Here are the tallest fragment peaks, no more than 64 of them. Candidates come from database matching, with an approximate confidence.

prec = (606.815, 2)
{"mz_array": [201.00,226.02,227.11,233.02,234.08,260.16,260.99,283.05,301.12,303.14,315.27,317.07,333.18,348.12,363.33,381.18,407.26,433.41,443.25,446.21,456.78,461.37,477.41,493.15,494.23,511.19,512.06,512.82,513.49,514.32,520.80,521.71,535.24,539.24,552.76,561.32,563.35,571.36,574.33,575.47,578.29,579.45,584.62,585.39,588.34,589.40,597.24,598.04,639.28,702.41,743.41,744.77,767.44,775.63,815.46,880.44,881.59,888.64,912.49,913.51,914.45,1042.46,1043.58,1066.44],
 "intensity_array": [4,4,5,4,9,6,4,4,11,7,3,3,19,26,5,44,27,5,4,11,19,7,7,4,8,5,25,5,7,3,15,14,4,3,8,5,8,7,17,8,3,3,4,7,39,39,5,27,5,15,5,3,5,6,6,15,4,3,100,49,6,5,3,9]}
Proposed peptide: GDQPLQQIGEK (0.99)
Modifications: none
Explained intensity: 54%
Bond coverage: 9 of 10
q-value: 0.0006
Protein's organism: Thermaerobacillus caldiproteolyticus
Observed mass: 1211.615 Da
Matched peaks: b3-H2O at 283.05 | b3 at 301.12 | y3 at 333.18 | b4-NH3 at 381.18 | y4 at 446.21 | y8^2 at 456.78 | b5-H2O at 493.15 | b5-NH3 at 494.23 | b5 at 511.19 | y9^2 at 520.80 | y5 at 574.33 | y5 M+1 at 575.47 | y10^2 at 578.29 | parent-H2O^2 at 598.04 | b6 at 639.28 | y6 at 702.41 | b7 at 767.44 | y7 at 815.46 | b8 at 880.44 | b8 M+1 at 881.59 | y8 at 912.49 | y8 M+1 at 913.51 | b10 at 1066.44

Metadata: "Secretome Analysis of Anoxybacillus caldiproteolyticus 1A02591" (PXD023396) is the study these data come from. The sample material stems from Thermaerobacillus caldiproteolyticus. Sample conditions: strain: 1A02591; material: culture supernatant (secretome); medium: casein medium (0.3% casein, 0.2% yeast extract, artificial seawater, pH 7.5); time: 12 h growth at 55°C; extract: TCA/acetone precipitated proteins, trypsin digest; genome: JAEILW000000000. The protease here was trypsin. MS instrument: LTQ Orbitrap Elite | fragmentation: CID. Fragment masses are of low resolution, good to about 0.5 m/z.